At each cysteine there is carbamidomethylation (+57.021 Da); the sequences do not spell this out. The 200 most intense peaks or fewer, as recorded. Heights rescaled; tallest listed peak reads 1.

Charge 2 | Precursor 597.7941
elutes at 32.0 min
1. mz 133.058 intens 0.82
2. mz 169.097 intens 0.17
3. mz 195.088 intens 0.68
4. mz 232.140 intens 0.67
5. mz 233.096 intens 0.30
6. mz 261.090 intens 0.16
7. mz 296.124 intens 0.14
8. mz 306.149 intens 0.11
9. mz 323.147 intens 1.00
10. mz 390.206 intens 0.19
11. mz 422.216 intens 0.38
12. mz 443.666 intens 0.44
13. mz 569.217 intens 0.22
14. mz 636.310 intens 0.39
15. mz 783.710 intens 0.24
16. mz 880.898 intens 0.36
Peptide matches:
  GHQVVDPDTLN - highly likely
Calculated monoisotopic mass: 1193.5677 Da; Intensity explained: 39%; Bonds covered: 4 of 10; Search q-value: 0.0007
Identified fragments: 195.088 is b2 | 323.147 is b3 | 422.216 is b4 | 636.310 is b6

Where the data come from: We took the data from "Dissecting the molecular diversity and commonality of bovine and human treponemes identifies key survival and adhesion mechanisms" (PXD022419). Sample conditions: material: cell pellet. The protein sample was treated with trypsin for digestion. Instrument of acquisition: Q Exactive.